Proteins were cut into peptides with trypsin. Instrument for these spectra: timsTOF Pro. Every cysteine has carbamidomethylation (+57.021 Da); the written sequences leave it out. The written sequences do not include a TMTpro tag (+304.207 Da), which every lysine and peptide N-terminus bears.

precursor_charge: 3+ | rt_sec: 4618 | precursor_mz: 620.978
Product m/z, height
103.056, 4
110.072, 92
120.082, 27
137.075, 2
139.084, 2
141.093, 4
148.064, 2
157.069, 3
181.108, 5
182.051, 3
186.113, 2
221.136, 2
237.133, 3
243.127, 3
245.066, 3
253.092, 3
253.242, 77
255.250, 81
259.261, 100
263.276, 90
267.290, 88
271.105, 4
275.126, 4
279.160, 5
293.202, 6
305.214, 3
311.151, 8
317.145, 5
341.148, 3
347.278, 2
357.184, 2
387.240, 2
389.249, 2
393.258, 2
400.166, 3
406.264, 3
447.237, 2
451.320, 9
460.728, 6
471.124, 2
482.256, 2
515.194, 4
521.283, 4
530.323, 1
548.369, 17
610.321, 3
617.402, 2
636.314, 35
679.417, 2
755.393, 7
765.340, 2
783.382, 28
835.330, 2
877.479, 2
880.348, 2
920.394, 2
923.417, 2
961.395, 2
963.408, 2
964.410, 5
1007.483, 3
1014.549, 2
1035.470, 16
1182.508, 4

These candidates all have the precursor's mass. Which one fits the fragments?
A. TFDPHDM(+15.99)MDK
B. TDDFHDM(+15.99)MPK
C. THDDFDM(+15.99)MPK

Selected: B, TDDFHDM(+15.99)MPK.

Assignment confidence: 0.99
Assigned peaks:
110.072: H immonium
636.314: b3
783.382: b4
120.082: F immonium
548.369: y2
1035.470: b6
451.320: y1
755.393: a4
460.728: b5++
521.283: b2
1182.508: b7
305.214: intact tag
406.264: b1
679.417: y3
877.479: y5-CH4SO